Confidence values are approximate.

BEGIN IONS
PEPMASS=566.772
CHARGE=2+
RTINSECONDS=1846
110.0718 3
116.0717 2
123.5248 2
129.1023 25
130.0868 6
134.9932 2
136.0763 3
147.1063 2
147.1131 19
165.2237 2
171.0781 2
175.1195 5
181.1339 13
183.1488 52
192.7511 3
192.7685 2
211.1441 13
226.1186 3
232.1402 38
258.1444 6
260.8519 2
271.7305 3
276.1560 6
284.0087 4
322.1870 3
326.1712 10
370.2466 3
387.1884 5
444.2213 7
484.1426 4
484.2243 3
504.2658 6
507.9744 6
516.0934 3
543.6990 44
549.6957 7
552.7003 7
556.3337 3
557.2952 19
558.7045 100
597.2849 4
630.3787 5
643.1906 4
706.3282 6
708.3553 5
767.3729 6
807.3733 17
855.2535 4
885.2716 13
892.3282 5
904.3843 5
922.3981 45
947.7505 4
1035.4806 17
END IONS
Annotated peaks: y1 +K = 147.1131; y2 +E = 276.1560; y4 +VE = 504.2658; y6 +SD = 706.3282; y7 +T = 807.3733; y8 +D = 922.3981; y9 +I = 1035.4806; b2 +PI = 211.1441; b3 +D = 326.1712; y1-H2O = 129.1023; y1-NH3 = 130.0868; y2-H2O = 258.1444; y3-H2O = 387.1884; y8-H2O = 904.3843; a2 = 183.1488
Candidate peptides:
1. PIDTSDVEEK - 99%
Monoisotopic mass: 1131.5295 Da
Matched intensity: 41%
From protein: Exosome complex component RRP45 (EXOSC9, Q06265)
Organism: Homo sapiens
Neutral mass: 1131.529 Da
Residues whose order the peaks leave open: S5-D6, V7-E8

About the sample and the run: The sample was prepared from Homo sapiens. Fragmented using HCD.